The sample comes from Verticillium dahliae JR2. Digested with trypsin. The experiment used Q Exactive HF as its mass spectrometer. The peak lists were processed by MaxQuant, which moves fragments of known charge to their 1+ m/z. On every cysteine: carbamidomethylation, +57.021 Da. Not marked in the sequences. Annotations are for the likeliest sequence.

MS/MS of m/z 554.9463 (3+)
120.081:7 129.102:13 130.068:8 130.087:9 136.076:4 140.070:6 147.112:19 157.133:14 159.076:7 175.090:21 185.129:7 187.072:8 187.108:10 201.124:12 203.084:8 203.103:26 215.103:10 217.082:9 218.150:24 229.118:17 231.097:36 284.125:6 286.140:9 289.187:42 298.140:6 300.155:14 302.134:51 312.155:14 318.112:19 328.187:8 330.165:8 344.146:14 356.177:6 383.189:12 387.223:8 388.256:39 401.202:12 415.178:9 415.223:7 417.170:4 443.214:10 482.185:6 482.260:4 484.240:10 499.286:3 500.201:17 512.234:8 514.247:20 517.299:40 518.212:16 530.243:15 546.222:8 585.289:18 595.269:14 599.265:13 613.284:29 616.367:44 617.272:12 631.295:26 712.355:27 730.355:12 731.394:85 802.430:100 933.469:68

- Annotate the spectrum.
  - 147.112: y1 +K
- 218.150: y2 +A
- 289.187: y3 +A
- 388.256: y4 +V
- 517.299: y5 +E
- 616.367: y6 +V
- 731.394: y7 +D
- 802.430: y8 +A
- 933.469: y9 +M
- 231.097: b2 +TE
- 302.134: b3 +A
- 530.243: b5 +ID
- 631.295: b6 +T
- 730.355: b7 +V
- 129.102: y1-18
- 130.087: y1-17
- 201.124: y2-17
- 499.286: y5-18
- 284.125: b3-18
- 512.234: b5-18
- 613.284: b6-18
- 712.355: b7-18
- 203.103: a2
- 157.133: int. AI-28
- 159.076: int. AD-28
- 175.090: int. MA-28
- 185.129: int. AI
- 187.072: int. AD
- 187.108: int. DV-28
- 203.084: int. MA
- 215.103: int. DV
- 217.082: int. DT
- 229.118: int. ID
- 286.140: int. ADV
- 300.155: int. AID
- 312.155: int. IDT-18
- 318.112: int. MAD
- 328.187: int. VEV
- 330.165: int. IDT
- 344.146: int. DVE
- 401.202: int. AIDT
- 443.214: int. DVEV

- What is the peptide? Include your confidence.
  1. TEAIDTVMADVEVAAK - 99%

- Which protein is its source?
  ATP-dependent RNA helicase DOB1 (BJF96_g3877, A0AA44WN79), residues 55 to 70.

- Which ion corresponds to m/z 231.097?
  m/z 231.097 = b2; the first 2 residues (TE), charge 1+.

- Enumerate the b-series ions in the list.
  b2, b3, b5, b6 and b7.